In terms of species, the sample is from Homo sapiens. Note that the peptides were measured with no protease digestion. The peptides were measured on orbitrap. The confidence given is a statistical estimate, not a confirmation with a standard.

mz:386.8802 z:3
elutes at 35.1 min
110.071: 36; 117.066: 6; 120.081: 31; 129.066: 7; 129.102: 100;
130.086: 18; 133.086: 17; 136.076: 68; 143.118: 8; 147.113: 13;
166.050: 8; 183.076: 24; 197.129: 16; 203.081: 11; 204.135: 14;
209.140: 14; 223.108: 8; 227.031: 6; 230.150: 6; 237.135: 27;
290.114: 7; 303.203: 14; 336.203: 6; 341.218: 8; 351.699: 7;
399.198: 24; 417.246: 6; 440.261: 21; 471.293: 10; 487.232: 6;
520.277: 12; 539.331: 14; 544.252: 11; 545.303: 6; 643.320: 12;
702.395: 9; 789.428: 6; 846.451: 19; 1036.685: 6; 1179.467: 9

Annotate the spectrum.
110.071 -> Imm-H, 129.102 -> y1-H2O, 130.086 -> y1-NH3, 136.076 -> Imm-Y, 147.113 -> y1, 183.076 -> b2-NH3, 204.135 -> y2, 209.140 -> internal-VH-CO, 237.135 -> internal-VH, 303.203 -> y3, 336.203 -> internal-VHV, 351.699 -> y6^2, 440.261 -> y4, 487.232 -> internal-SYVH, 539.331 -> y5, 702.395 -> y6, 789.428 -> y7, 846.451 -> y8

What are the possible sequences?
* AQIGSYVHVGK (high, 99%)

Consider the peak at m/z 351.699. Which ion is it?
The peak at m/z 351.699 comes from y6^2, that is, the last 6 residues (YVHVGK), charge 2+.

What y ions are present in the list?
y1, y2, y3, y4, y5, y6, y7 and y8.

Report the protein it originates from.
Dynactin subunit 5 (DCTN5, Q9BTE1), residues 102 to 112.

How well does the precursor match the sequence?
theoretical_mz=386.8804; error=-0.5 ppm.